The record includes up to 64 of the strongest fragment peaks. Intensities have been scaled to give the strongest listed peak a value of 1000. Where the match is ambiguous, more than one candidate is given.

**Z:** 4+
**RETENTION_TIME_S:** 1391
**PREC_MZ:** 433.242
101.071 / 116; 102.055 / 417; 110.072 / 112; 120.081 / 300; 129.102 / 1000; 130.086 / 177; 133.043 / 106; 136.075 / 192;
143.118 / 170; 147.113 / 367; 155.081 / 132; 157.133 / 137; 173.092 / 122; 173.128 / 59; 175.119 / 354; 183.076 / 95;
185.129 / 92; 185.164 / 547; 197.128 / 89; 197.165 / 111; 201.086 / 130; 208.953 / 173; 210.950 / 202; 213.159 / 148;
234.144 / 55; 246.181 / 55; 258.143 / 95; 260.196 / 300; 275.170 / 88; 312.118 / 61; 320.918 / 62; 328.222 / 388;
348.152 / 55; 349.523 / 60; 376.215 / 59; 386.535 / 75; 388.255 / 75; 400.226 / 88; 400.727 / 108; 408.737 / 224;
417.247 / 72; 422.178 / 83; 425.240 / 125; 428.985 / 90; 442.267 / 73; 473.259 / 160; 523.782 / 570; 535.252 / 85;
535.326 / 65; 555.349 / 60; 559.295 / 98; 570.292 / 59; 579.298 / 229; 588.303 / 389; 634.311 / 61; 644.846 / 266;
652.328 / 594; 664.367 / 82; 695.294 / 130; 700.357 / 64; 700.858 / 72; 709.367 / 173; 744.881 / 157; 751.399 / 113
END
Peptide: KIAELETEKRDLER - very high, 99%
PTMs: none; Elemental formula: C73H128N22O26; Calculated mass: 1728.9370 Da; Explained intensity: 33%; From protein: Axonemal dynein light intermediate polypeptide 1 (DNALI1, O14645); Protein positions: 192-205; Species: Homo sapiens; Observed mass: 1728.939 Da
Marked peaks:
175.119: y_1
417.247: y_3
408.737: y_6 2+
473.259: y_7 2+
523.782: y_8 2+
349.523: y_8 3+
588.303: y_9 2+
644.846: y_10 2+
709.367: y_11 2+
744.881: y_12 2+
442.267: b_4
555.349: b_5
400.226: b_10 3+
579.298: y_9-H2O 2+
700.357: y_11-H2O 2+
700.858: y_11-NH3 2+
425.240: b_4-NH3
428.985: precursor-NH3 4+
102.055: imm(E)

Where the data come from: organism=Homo sapiens. The protease here was trypsin. The experiment used HCD for fragmentation.